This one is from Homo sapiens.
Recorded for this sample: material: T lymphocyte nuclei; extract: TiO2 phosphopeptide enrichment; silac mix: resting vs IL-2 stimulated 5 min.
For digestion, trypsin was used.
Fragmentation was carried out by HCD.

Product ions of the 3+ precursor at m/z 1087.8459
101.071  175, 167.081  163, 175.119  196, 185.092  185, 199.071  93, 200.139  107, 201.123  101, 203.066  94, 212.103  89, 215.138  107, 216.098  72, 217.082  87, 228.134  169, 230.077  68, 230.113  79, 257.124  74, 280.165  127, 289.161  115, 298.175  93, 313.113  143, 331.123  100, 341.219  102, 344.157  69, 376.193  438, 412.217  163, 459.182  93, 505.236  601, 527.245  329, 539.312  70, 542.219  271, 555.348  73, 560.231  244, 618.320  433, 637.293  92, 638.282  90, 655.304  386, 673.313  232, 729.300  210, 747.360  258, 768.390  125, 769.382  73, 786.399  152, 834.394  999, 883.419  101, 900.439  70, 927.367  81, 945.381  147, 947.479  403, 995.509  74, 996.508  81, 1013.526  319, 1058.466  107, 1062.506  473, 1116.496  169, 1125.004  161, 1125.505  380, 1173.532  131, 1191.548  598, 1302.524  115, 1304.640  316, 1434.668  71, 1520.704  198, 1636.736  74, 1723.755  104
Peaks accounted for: 175.119 -> y1 +R, 289.161 -> y2 +N, 376.193 -> y3 +S, 505.236 -> y4 +E, 618.320 -> y5 +I, 747.360 -> y6 +E, 834.394 -> y7 +S, 947.479 -> y8 +I, 1062.506 -> y9 +D, 1191.548 -> y10 +E, 1304.640 -> y11 +I, 1520.704 -> y13 +SE, 1125.004 -> y20++, 203.066 -> b2 +DS, 331.123 -> b3 +Q, 459.182 -> b4 +Q, 560.231 -> b5 +T, 673.313 -> b6 +L, 786.399 -> b7 +I, 900.439 -> b8 +N, 1013.526 -> b9 +I, 1173.532 -> y10-H2O, 1116.496 -> y20-NH3++, 313.113 -> b3-H2O, 542.219 -> b5-H2O, 655.304 -> b6-H2O, 768.390 -> b7-H2O, 883.419 -> b8-NH3, 995.509 -> b9-H2O, 167.081 -> internal-PS-H2O, 185.092 -> internal-PS, 199.071 -> internal-SE-H2O, 200.139 -> internal-IN-CO, 201.123 -> internal-SL, 212.103 -> internal-QT-H2O, 215.138 -> internal-TL, 216.098 -> internal-SQ, 217.082 -> internal-SE, 228.134 -> internal-IN, 230.077 -> internal-ND, 230.113 -> internal-QT, 257.124 -> internal-QQ, 280.165 -> internal-IPS-H2O, 298.175 -> internal-IPS, 341.219 -> internal-LIN, 344.157 -> internal-SQQ, 412.217 -> internal-NIPS, 527.245 -> internal-PSLND, 101.071 -> immonium Q, 996.508 -> b9-H2O isotope, 1125.505 -> y20++ isotope
Top candidate: DSQQTLINIPSLNDSDSEIEDISEIESNR, probability 99%
Monoisotopic mass: 3260.5168 Da | Intensity explained: 89% | Cleavages seen: 20 of 28 | Residues whose order the peaks leave open: D1-S2, P10-D16, S17-E18